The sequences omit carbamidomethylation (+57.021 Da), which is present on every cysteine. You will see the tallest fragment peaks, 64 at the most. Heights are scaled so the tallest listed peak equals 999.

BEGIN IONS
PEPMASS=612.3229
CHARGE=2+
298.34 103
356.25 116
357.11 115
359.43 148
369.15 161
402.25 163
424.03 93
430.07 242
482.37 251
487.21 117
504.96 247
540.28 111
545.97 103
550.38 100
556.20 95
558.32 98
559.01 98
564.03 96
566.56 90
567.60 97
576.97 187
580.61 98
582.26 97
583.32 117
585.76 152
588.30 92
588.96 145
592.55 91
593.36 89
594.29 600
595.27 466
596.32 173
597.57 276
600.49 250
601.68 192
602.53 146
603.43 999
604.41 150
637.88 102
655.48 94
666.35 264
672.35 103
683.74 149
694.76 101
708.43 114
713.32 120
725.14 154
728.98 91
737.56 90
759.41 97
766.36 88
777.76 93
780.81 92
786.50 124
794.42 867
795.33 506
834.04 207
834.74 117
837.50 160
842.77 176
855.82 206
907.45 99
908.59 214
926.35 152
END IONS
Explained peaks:
y4: 369.15
y5: 482.37
y7: 666.35
y8: 737.56
y9: 794.42
y10: 907.45
b5: 430.07
b6: 487.21
b7: 558.32
b11: 926.35
b7-H2O: 540.28
b10-H2O: 837.50
a5: 402.25
prec-H2O(2+): 603.43
y9 iso1: 795.33
Proposed peptide: DGSGIGAALLAAAH
Est. probability: 99%
Next best: none
Mods: none
Error: +0.5 ppm
Bonds covered: 7 of 13
Peptide ends: one end was not made by the enzyme
Order not shown by the fragments: D1-G4, A8-L9, A12-H14

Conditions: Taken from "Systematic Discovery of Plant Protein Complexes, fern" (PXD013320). The material is from Ceratopteris richardii. Sample conditions: run type: fraction series; material: frond extract; extract: native extract, size exclusion chromatography. enzyme=trypsin. The instrument used was Orbitrap Fusion. MS2 resolution: low (0.5 m/z tolerance).